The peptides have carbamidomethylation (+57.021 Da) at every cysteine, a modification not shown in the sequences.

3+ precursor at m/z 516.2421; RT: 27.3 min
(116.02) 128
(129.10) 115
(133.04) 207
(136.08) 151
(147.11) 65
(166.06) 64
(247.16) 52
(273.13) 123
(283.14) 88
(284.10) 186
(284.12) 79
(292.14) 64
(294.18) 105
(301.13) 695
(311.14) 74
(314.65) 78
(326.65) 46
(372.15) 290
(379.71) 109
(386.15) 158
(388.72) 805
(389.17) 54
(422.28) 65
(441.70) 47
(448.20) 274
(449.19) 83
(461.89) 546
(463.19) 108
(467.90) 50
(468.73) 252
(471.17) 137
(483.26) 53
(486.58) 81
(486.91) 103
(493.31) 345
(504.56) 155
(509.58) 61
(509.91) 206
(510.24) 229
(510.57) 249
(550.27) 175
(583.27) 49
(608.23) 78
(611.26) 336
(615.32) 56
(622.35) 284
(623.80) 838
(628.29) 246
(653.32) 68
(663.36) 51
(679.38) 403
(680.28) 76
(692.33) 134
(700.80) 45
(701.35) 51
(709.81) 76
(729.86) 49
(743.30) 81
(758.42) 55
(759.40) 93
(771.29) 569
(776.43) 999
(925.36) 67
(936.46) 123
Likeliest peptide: YHFYCPGEAKFK (0.99)
Elemental formula: C74H99N17O18S; Theoretical neutral mass: 1545.7075 Da; Mass error: -1.9 ppm; Residues the ladder does not order: none
Peak annotations:
776.43 → y(7)
623.80 → y(10)²⁺
388.72 → y(7)²⁺
301.13 → b(2)
771.29 → b(5)
461.89 → y(11)³⁺
679.38 → y(6)
493.31 → y(4)
611.26 → b(4)
622.35 → y(5)
448.20 → b(3)
468.73 → y(8)²⁺
510.24 → precursor-H2O³⁺
133.04 → Imm-C(cam)
550.27 → y(9)²⁺
386.15 → b(5)²⁺
136.08 → Imm-Y
471.17 → FYC internal
692.33 → y(11)²⁺
273.13 → a(2)
936.46 → y(8)
129.10 → y(1)-H2O
379.71 → y(7)-H2O²⁺
463.19 → b(7)²⁺
294.18 → y(2)
759.40 → y(7)-NH3
283.14 → FY-CO internal
743.30 → a(5)
284.12 → PGE internal
608.23 → HFYC internal
311.14 → FY internal
925.36 → b(7)
147.11 → y(1)
422.28 → y(3)
758.42 → y(7)-H2O
483.26 → PGEAK internal
247.16 → y(4)²⁺
583.27 → a(4)
700.80 → b(11)²⁺

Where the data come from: Experimental condition: run type: standard. Tandem mass spectra were obtained by HCD. The peptides are synthetic standards.